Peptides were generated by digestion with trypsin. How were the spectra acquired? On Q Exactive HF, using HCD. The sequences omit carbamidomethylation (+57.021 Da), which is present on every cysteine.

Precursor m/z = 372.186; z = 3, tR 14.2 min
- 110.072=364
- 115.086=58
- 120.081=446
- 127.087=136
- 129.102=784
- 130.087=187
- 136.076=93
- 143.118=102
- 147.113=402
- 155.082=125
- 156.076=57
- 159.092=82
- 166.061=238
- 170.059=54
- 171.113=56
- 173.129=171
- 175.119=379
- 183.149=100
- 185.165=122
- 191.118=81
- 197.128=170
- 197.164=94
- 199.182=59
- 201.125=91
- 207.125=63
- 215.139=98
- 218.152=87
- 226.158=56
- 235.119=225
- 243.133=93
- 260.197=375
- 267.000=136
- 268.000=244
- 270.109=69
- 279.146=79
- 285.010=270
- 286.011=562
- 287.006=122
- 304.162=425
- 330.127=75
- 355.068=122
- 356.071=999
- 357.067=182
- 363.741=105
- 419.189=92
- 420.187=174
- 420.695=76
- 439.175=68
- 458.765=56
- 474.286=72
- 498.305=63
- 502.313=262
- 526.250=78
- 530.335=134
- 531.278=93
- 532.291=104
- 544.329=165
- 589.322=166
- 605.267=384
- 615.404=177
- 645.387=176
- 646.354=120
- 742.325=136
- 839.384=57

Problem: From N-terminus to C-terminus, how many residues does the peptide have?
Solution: The peptide has 8 residues.

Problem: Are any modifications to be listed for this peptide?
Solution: Nope.

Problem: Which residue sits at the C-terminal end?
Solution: Arginine, symbol R.

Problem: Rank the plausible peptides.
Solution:
* FKPHWDER	very high, 99%

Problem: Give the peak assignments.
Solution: 175.119 [y1], 304.162 [y2], 419.189 [y3], 605.267 [y4], 742.325 [y5], 839.384 [y6], 420.187 [y6^2], 439.175 [HWD internal], 110.072 [H immonium], 120.081 [F immonium], 159.092 [W immonium]

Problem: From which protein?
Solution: Serpin H1 (SERPINH1, Q2KJH6), residues 206 to 213.